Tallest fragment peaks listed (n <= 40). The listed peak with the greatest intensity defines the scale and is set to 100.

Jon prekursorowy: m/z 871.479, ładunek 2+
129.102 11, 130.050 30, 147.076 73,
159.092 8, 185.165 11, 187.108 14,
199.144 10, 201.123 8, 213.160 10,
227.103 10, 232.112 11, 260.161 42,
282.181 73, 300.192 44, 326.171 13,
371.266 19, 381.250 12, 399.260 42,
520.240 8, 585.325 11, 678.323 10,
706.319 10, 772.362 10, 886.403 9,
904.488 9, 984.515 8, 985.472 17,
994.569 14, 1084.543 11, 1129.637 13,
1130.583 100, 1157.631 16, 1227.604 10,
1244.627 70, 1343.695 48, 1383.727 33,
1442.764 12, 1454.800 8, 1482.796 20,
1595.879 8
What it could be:
1. VSIVVNPERYPEVLQ	99%
Share of listed intensity explained: 89%
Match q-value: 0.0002
Specificity: one end was not made by the enzyme
Order taken from the database: V1-S2, P7-E8, P11-E12
Fragment matches: y1-NH3 = 130.050; y1 = 147.076; int(IV-CO) = 185.165; b2 = 187.108; int(VV) = 199.144; int(SI) = 201.123; int(IV) = 213.160; int(PE) = 227.103; y2 = 260.161; b3-H2O = 282.181; b3 = 300.192; int(PEV) = 326.171; a4 = 371.266; b4-H2O = 381.250; b4 = 399.260; y5 = 585.325; int(PERYPE) = 772.362; y7 = 904.488; b9 = 994.569; a10 = 1129.637; y9 = 1130.583; b10 = 1157.631; y10-NH3 = 1227.604; y10 = 1244.627; y11 = 1343.695; b12 = 1383.727; y12 = 1442.764; a13 = 1454.800; b13 = 1482.796; b14 = 1595.879

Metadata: The sample was digested using trypsin. Acquisition details: instrument Orbitrap Exploris 480, fragmentation HCD.